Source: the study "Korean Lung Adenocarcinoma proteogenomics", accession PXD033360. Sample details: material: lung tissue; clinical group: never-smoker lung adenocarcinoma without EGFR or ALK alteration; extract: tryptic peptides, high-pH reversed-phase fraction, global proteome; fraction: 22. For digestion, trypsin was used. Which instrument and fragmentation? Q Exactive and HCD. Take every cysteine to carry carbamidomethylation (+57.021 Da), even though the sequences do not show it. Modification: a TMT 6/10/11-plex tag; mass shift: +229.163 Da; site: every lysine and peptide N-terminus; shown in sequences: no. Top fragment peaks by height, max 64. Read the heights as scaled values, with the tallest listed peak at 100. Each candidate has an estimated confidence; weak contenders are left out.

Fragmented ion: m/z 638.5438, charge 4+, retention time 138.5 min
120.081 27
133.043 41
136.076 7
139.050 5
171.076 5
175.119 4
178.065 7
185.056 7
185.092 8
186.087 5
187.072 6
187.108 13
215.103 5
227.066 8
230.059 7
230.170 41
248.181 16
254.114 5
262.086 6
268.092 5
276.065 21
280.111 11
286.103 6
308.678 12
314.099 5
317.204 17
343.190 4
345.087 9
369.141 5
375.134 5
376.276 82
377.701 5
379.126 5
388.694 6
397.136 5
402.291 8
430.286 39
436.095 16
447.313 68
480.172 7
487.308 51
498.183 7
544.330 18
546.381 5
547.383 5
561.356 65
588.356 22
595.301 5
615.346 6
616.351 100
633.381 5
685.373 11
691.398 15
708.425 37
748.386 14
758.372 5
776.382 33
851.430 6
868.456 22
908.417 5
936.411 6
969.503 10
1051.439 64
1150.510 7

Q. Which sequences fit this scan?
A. SLGECCDVEDSTTCFNAK (near certain, 99%)

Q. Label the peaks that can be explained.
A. y1 = 376.276; y2 = 447.313; y3 = 561.356; y4 = 708.425; y5 = 868.456; y6 = 969.503; b1 = 317.204; b2 = 430.286; b3 = 487.308; b4 = 616.351; b5 = 776.382; b6 = 936.411; b7 = 1051.439; b8 = 1150.510; y3-NH3 = 544.330; y4-NH3 = 691.398; y5-NH3 = 851.430; b5-H2O = 758.372; a2 = 402.291; a4 = 588.356; a5 = 748.386; a6 = 908.417; NA internal = 186.087; GE internal = 187.072; DV-CO internal = 187.108; DV internal = 215.103; TC internal = 262.086; CD internal = 276.065; CDV internal = 375.134; CCD internal = 436.095; immonium F = 120.081; immonium C(cam) = 133.043; cleaved tag = 230.170